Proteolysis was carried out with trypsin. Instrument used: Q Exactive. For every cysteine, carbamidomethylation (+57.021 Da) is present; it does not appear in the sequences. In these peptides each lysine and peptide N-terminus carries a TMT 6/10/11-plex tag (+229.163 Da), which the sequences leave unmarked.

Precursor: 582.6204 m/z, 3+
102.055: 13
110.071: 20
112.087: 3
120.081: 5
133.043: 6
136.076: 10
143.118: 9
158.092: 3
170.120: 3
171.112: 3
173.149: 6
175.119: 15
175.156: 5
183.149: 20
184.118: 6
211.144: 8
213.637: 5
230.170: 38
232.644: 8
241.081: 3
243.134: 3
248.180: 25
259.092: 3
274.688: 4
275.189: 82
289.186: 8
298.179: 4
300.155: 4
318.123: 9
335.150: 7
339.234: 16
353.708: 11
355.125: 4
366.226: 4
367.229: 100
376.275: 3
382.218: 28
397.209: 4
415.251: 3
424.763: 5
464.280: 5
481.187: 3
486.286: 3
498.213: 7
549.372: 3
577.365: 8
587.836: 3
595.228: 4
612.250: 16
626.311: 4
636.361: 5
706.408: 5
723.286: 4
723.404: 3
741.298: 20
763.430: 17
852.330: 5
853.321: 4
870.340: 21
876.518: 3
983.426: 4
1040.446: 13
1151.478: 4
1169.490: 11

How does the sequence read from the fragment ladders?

The precursor has m/z 582.6204 and charge 3+, which gives a neutral mass of 1744.839 Da.

y series (read from the C-terminus; start 19.018, water plus a proton):
y1 175.119: +156.101 = R
y2 335.150: +160.031 = C(+57.02)
y3 498.213: +163.063 = Y
y4 612.250: +114.037 = N
y5 741.298: +129.048 = E
y6 870.340: +129.042 = E
y7 983.426: +113.086 = L/I
y8 1040.446: +57.020 = G
y9 1169.490: +129.044 = E
Last y -> MH+ (whole peptide): 576.36 = an unresolved gap

We read the b series from the N-terminus, starting from a proton (1.007):
b1 367.229: +366.222 = H with the terminal +229.16
b2 464.280: +97.051 = P
b3 577.365: +113.085 = L/I
b4 706.408: +129.043 = E
b5 763.430: +57.022 = G
b6 876.518: +113.088 = L/I

With a calculated mass of 1744.841 Da, HPLEGLEENYCR is the matched peptide. Note that the steps do not separate L from I.

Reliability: 99%
Peak labels: 175.12 y1 | 335.15 y2 | 498.21 y3 | 612.25 y4 | 741.30 y5 | 870.34 y6 | 983.43 y7 | 1040.45 y8 | 1169.49 y9 | 367.23 b1 | 184.12 b1++ | 464.28 b2 | 232.64 b2++ | 577.37 b3 | 289.19 b3++ | 706.41 b4 | 353.71 b4++ | 763.43 b5 | 382.22 b5++ | 876.52 b6 | 158.09 y1-NH3 | 318.12 y2-NH3 | 481.19 y3-NH3 | 595.23 y4-NH3 | 723.29 y5-H2O | 852.33 y6-H2O | 853.32 y6-NH3 | 1151.48 y9-H2O | 339.23 a1 | 549.37 a3 | 143.12 int(GL-CO) | 171.11 int(GL) | 183.15 int(PL-CO) | 211.14 int(PL) | 241.08 int(EE-H2O) | 243.13 int(LE) | 259.09 int(EE) | 300.16 int(LEG) | 397.21 int(PLEG) | 102.06 imm. E | 110.07 imm. H | 112.09 imm. R-NH3 | 133.04 imm. C(cam) | 136.08 imm. Y | 230.17 whole tag